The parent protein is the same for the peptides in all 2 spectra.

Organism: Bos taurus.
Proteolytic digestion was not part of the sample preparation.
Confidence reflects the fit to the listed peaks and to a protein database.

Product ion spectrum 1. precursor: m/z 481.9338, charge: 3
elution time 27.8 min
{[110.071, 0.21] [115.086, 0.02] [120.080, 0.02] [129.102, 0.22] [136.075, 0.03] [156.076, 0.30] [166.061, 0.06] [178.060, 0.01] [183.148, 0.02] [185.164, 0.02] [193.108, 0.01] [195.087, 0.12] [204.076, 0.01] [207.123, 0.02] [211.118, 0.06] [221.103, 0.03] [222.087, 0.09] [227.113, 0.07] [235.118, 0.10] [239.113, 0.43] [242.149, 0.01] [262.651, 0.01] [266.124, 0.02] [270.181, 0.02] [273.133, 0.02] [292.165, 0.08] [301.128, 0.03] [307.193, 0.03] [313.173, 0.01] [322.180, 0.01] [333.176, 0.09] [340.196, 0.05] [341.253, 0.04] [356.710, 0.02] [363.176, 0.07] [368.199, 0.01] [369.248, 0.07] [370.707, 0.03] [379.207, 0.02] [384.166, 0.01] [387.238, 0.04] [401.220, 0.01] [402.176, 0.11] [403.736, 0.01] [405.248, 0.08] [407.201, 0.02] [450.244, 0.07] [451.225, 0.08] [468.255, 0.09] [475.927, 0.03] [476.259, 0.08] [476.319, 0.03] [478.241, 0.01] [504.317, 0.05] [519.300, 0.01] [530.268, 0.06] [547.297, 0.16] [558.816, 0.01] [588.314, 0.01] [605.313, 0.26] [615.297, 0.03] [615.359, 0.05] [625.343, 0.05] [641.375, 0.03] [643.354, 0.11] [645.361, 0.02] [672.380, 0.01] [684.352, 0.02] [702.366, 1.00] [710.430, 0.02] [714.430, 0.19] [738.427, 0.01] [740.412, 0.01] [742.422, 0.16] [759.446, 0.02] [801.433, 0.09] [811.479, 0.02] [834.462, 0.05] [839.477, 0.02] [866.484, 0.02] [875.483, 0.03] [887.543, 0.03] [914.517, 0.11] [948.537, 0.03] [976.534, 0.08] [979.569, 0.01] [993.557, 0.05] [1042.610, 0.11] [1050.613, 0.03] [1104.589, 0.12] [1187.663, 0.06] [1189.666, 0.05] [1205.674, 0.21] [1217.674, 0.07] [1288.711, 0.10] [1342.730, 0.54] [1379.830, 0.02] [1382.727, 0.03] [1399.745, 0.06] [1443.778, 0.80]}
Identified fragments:
702.366 → y6
1443.778 → precursor
1342.730 → y11
239.113 → b2
156.076 → y1
605.313 → y5
110.071 → immonium H
1205.674 → y10
714.430 → a6
547.297 → internal PHQLA
742.422 → b6
1104.589 → b9
1042.610 → y9
643.354 → b5
914.517 → y8
402.176 → b3
235.118 → internal PH
1288.711 → b11
801.433 → y7
468.255 → y4
976.534 → b8
292.165 → internal YK
476.259 → precursor-NH3 3+
451.225 → y4-NH3
405.248 → internal YKL
450.244 → y4-H2O
1217.674 → b10
227.113 → y2
363.176 → internal PHQ
530.268 → b4
211.118 → a2
504.317 → internal YKLV
625.343 → b5-H2O
615.359 → a5
340.196 → y3
341.253 → internal KLV
221.103 → b2-H2O
136.075 → immonium Y
948.537 → a8
301.128 → internal HY
475.927 → precursor-H2O 3+
839.477 → b7
266.124 → internal HQ
811.479 → a7
207.123 → internal PH-CO
379.207 → internal HQL
273.133 → internal HY-CO
401.220 → y7 2+
242.149 → internal QL
313.173 → b5-H2O 2+
322.180 → b5 2+
384.166 → b3-H2O
Candidates:
1. THYKLVPHQLAH - very high, 99%

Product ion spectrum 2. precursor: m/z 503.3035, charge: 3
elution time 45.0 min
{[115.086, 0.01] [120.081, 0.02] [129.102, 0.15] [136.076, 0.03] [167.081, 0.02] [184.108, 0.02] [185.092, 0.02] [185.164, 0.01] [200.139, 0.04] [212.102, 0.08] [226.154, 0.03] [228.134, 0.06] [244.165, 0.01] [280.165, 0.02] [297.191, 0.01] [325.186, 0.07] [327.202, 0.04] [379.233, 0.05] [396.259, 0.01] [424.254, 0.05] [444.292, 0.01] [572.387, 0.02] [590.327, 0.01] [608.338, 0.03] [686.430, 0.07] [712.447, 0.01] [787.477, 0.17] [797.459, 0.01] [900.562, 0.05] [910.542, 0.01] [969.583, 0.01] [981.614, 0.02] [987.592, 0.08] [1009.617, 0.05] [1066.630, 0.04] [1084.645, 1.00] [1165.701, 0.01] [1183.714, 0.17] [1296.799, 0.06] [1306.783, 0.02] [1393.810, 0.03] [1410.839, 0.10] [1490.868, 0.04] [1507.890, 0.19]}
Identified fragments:
1084.645 → y10
1507.890 → precursor
787.477 → y7
1183.714 → y11
1410.839 → y13
987.592 → y9
212.102 → b2
686.430 → y6
325.186 → b3
1296.799 → y12
228.134 → internal NL
900.562 → y8
424.254 → b4
1066.630 → y10-H2O
200.139 → internal NL-CO
327.202 → internal NLV
1393.810 → y13-NH3
608.338 → b6
167.081 → internal PS-H2O
572.387 → y5
184.108 → a2
185.092 → internal PS
396.259 → a4
1165.701 → y11-H2O
590.327 → b6-H2O
444.292 → y4
297.191 → a3
969.583 → y9-H2O
Candidates:
1. PNLVPSITNKRIVG - very high, 99%

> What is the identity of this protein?
Cytochrome c oxidase subunit 5B, mitochondrial (COX5B, P00428).

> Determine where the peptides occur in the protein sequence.
PNLVPSITNKRIVG (77-90), THYKLVPHQLAH (118-129).

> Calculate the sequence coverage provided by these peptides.
26/129 residues (20%).